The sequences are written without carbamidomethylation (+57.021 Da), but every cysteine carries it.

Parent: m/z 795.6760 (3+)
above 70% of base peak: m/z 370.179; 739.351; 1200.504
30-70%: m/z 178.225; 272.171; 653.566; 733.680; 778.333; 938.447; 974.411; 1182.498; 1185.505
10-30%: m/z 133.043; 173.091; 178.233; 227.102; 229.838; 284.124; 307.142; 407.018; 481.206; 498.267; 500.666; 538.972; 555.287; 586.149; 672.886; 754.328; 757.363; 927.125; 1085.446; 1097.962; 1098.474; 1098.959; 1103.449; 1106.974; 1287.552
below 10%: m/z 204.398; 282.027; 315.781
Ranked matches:
1. ATGQVCHALCSPEGCW(ox)GPEPR 0.90
Modifications: oxidation on W16 | Precursor error: -1.4 ppm | Share of listed intensity explained: 67% | Cleavages seen: 11 of 20 | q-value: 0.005 | Protein: Epidermal growth factor receptor (EGFR, P00533) | Order taken from the database: A1-T2, G3-H7, A8-L9, G14-C15, P18-E19, P20-R21
Explained peaks:
Imm-C(cam) 133.043
b2 173.091
internal PE 227.102
y2 272.171
internal PEG 284.124
y6-18^2+ 370.179
y4 498.267
y5 555.287
y6-18 739.351
b7 754.328
y6 757.363
b9 938.447
y8 974.411
y9-18 1085.446
y19-18^2+ 1097.962
b10 1098.474
y9 1103.449
y19^2+ 1106.974
y10-18 1182.498
b11 1185.505
y10 1200.504
y11 1287.552

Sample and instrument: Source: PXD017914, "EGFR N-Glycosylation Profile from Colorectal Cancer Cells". The sample analysed here came from Homo sapiens. The sample: material: EGFR immunoprecipitate from colorectal cancer cells (in-gel digest); extract: EGFR immunoprecipitation, ~170 kDa gel band. The enzyme used for digestion was trypsin. The instrument in this experiment was Orbitrap Fusion; ions were fragmented by HCD.